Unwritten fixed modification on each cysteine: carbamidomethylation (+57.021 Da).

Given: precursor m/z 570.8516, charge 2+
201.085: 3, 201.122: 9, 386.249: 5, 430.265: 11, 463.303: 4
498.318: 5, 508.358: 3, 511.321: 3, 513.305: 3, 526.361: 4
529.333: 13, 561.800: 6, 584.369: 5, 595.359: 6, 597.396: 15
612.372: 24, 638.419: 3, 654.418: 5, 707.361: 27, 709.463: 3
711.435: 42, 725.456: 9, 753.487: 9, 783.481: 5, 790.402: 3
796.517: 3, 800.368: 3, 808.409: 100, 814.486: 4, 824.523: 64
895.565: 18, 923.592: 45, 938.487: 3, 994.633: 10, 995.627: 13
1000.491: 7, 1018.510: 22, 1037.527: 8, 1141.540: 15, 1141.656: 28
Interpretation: VAGVAK[hydroxyisobutyryl]VLVAQ
Confidence in the match: 0.90
Mods: hydroxyisobutyrylation on K6 | Explained intensity: 38% | Taxon: Mus musculus | Precursor neutral mass: 1139.689 Da | Residues whose order the peaks leave open: V1-K6
Annotation: 824.523 b8, 923.592 b9, 711.435 b7, 612.372 b6, 529.333 y5, 430.265 y4, 994.633 b10, 526.361 internal-K[hydroxyisobutyryl]VLV, 201.085 y2-NH3

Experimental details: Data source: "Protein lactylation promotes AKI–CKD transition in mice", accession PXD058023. Organism of origin: Mus musculus. Conditions of this sample: material: kidney. Proteolysis: trypsin. The data come from timsTOF Pro. Fragments with a clear isotope pattern were recalculated as singly charged ions.